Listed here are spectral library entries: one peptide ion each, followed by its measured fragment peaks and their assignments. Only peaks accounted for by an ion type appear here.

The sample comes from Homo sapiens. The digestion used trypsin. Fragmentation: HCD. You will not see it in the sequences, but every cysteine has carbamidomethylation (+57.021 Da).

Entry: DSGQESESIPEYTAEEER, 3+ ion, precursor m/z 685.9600
136.0764/16% [Y immonium] 175.0710/6% [a2] 175.1195/17% [y1] 199.1085/42% [internal PE-CO] 227.1033/100% [internal PE] 304.1633/43% [y2]
345.1387/7% [internal QES] 390.1685/41% [internal PEY] 433.2064/13% [y3] 562.2475/75% [y4] 586.2133/11% [b6-H2O] 633.2823/71% [y5]
715.2504/10% [b7-H2O] 734.3306/65% [y6] 802.2916/12% [b8-H2O] 820.3065/12% [b8] 897.3893/84% [y7] 915.3695/14% [b9-H2O]
1026.4375/15% [y8] 1123.4873/60% [y9]
Match confidence: confident, 99%

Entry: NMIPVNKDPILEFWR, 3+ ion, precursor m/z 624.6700
120.0810/67% [F immonium] 175.1186/17% [y1] 218.0955/48% [a2] 229.0636/6% [b2-NH3] 246.0905/78% [b2] 311.1710/23% [internal PVN]
341.1637/7% [b3-H2O] 342.1488/18% [b3-NH3] 359.1744/100% [b3] 439.2640/7% [internal PVNK] 508.2717/18% [y3] 554.2921/26% [internal PVNKD]
637.3112/26% [y4] 750.3908/47% [y5] 757.4109/45% [y12++] 757.9122/52% [y12++ isotope] 960.5279/51% [y7] 1009.5154/5% [b9]
1075.5588/25% [y8] 1317.6908/8% [y10]
Match confidence: fairly confident, 90%

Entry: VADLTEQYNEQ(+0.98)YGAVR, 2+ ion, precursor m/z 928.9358
129.0657/3% [internal GA] 136.0757/23% [Y immonium] 143.1172/5% [a2] 158.0924/5% [y1-NH3] 171.1126/24% [b2] 175.1186/36% [y1]
197.1274/5% [internal LT-H2O] 201.1231/38% [internal DL-CO] 215.1382/6% [internal LT] 228.1335/19% [internal GAV] 229.1180/9% [internal DL] 244.0928/4% [internal NE]
274.1867/8% [y2] 278.1134/42% [internal YN] 286.1393/100% [b3] 312.1563/11% [internal DLT-H2O] 330.1656/12% [internal DLT] 345.2228/6% [y3]
371.2282/26% [a4] 391.1966/24% [internal YGAV] 399.2235/12% [b4] 402.2455/33% [y4] 482.2596/10% [b5-H2O] 500.2700/12% [b5]
565.3094/49% [y5] 694.3551/23% [y6] 721.3126/9% [y12-NH3++] 823.3991/19% [y7] 919.4213/10% [y8-H2O] 920.4350/20% [b8]
937.4360/65% [y8] 1100.4976/84% [y9] 1211.5352/24% [y10-NH3] 1339.5869/19% [y11-H2O] 1357.6002/86% [y11] 1441.6266/10% [y12-NH3]
1458.6383/84% [y12]
Match confidence: confident, 98%

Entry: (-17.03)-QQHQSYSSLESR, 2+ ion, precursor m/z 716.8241
110.0716/28% [H immonium] 158.0932/1% [y1-NH3] 175.1188/8% [y1] 245.1232/3% [y2-NH3] 262.1509/38% [y2] 266.1240/12% [internal QH]
349.1617/15% [a3] 359.1467/2% [b3-H2O] 377.1566/52% [b3] 391.1916/8% [y3] 394.1834/24% [internal QHQ] 477.2205/11% [a4]
488.1880/2% [b4-NH3] 504.2769/7% [y4] 505.2151/52% [b4] 574.2368/8% [b5-H2O] 588.7735/3% [y10-NH3++] 591.3103/12% [y5]
592.2426/22% [b5] 597.2826/44% [y10++] 678.3422/36% [y6] 707.8185/19% [p-H2O++] 708.3154/52% [p-NH3++] 737.3005/8% [b6-H2O]
755.3116/7% [b6] 824.3282/3% [b7-H2O] 841.4028/28% [y7] 928.4360/100% [y8] 1038.4825/3% [y9-H2O] 1039.4763/14% [y9-NH3]
1056.4962/48% [y9] 1171.5013/8% [b10]
Match confidence: confident, 99%

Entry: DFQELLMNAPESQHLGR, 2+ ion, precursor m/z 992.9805
120.0805/8% [F immonium] 175.1190/5% [y1] 199.1802/3% [internal LL-CO] 217.1364/2% [internal LM-CO] 227.1758/3% [internal LL] 230.1136/2% [internal QE-CO]
232.1404/20% [y2] 235.1075/27% [a2] 240.0980/4% [internal QE-H2O] 243.1337/3% [internal EL] 245.1317/2% [internal LM] 258.1081/39% [internal QE]
263.1025/16% [b2] 276.1343/11% [internal FQ] 317.1280/3% [internal MNA] 345.2234/13% [y3] 353.1809/3% [internal QEL-H2O] 356.2184/4% [internal ELL]
371.1917/18% [internal QEL] 373.1501/5% [b3-H2O] 391.1606/44% [b3] 405.1762/7% [internal FQE] 430.2115/3% [internal LMNA] 453.2325/3% [y8-H2O++]
462.2377/3% [y8++] 465.2563/5% [y4-NH3] 482.2820/12% [y4] 492.2079/7% [a4] 502.1932/7% [b4-H2O] 503.1742/7% [b4-NH3]
518.2598/4% [internal FQEL] 520.2030/77% [b4] 579.2505/4% [internal PESQH] 605.2913/12% [a5] 610.3389/4% [y5] 615.2743/6% [b5-H2O]
616.2594/6% [b5-NH3] 633.2869/31% [b5] 697.3733/18% [y6] 729.3439/3% [b6-NH3] 746.3705/13% [b6] 826.4083/3% [y7]
906.4331/6% [y8-NH3] 923.4679/89% [y8] 976.4879/3% [y9-H2O] 977.4717/5% [y9-NH3] 1091.5212/9% [y10-NH3] 1108.5477/75% [y10]
1222.5603/8% [y11-NH3] 1239.5879/100% [y11] 1335.6456/6% [y12-NH3] 1352.6715/61% [y12] 1465.7548/23% [y13] 1577.7614/3% [y14-NH3]
1594.8003/9% [y14]
Match confidence: confident, 99%